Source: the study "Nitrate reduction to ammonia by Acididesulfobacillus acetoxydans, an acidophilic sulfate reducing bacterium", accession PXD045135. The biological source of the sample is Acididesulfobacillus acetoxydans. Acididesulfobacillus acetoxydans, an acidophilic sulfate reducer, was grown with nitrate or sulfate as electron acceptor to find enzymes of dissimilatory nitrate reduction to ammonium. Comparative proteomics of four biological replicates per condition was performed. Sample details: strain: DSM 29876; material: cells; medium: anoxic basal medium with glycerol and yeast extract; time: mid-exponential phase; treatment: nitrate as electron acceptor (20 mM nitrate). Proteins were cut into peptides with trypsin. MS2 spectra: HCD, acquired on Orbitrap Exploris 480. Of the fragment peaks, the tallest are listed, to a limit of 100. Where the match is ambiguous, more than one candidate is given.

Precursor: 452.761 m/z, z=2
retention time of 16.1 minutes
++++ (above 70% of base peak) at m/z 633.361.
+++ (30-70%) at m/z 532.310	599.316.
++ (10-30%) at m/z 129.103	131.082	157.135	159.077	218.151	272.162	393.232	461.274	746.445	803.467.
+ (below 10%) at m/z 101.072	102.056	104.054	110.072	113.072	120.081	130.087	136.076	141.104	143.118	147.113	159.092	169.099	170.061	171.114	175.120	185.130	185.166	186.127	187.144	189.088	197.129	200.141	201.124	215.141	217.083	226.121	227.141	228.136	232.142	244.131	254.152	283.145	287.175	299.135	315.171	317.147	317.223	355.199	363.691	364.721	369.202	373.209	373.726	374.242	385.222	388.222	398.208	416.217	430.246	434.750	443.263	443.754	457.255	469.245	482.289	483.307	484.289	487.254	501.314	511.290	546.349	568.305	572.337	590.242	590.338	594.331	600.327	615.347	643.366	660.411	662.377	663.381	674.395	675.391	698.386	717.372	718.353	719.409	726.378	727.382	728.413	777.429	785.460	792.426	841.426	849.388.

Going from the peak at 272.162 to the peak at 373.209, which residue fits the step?
Peak-to-peak difference 101.047; matches threonine (T), residue mass 101.048.

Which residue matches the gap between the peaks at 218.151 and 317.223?
The residue matching the gap of 99.072 is valine (V), residue mass 99.068.

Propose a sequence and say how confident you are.
TGLTASGVAK
Chance of being right: 99%
Next best: none

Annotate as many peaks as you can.
y1-H2O (129.103); y1-NH3 (130.087); a2 (131.082); internal GL-CO (143.118); y1 (147.113); b2 (159.077); internal GL (171.114); internal LT-CO (187.144); internal LT-H2O (197.129); y2-H2O (200.141); y2-NH3 (201.124); internal LT (215.141); y2 (218.151); internal SGV-H2O (226.121); internal GVA (228.136); internal SGV (244.131); b3-H2O (254.152); b3 (272.162); internal TASG (317.147); y3 (317.223); b4-H2O (355.199); y8-H2O++ (364.721); b4 (373.209); y8++ (373.726); y4 (374.242); y9-H2O++ (393.232); y5-H2O (443.263); p-H2O++ (443.754); y5 (461.274); y6 (532.310); y7-H2O (615.347); y7 (633.361); y8 (746.445); y9-H2O (785.460); y9 (803.467)

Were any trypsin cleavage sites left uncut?
Missed cleavages: none.

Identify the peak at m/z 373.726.
m/z 373.726: y8++, the last 8 residues (LTASGVAK), charge 2+.

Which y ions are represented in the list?
y1, y2, y3, y4, y5, y6, y7, y8 and y9.